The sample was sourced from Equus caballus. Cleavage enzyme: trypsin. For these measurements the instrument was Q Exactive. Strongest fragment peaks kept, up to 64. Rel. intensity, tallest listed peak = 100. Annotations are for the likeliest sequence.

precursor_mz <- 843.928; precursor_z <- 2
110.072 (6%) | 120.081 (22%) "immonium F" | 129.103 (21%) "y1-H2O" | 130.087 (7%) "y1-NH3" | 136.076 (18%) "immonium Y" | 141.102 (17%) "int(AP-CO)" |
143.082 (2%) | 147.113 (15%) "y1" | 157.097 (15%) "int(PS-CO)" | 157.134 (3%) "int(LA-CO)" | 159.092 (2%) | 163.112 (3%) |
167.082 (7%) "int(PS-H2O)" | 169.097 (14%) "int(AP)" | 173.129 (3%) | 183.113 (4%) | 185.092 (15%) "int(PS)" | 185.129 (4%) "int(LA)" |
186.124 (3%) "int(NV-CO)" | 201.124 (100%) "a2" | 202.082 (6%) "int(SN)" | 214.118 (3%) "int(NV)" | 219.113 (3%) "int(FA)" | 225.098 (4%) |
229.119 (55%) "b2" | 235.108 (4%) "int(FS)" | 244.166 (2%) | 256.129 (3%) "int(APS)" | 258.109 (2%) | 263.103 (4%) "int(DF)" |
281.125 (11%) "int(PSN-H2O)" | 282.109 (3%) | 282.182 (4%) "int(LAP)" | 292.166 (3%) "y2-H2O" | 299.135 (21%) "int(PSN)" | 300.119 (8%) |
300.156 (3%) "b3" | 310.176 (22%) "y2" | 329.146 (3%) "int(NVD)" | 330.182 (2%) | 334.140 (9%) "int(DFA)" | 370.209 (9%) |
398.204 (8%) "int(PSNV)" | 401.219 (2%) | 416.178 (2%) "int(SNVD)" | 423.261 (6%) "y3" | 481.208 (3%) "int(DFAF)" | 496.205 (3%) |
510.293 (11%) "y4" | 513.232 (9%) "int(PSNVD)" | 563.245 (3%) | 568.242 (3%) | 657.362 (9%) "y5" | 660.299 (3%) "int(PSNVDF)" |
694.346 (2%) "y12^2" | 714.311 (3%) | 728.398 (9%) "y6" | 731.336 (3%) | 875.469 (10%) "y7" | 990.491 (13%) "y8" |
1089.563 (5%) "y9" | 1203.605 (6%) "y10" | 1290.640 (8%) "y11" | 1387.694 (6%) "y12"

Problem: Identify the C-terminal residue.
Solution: The residue is lysine (K).

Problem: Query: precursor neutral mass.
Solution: Neutral mass = 2 × (m/z − 1.00728) = 1685.841 Da.

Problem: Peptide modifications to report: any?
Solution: Negative.

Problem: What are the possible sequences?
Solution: DLAPSNVDFAFSLYK
How sure: 0.99
Lower-ranked matches: none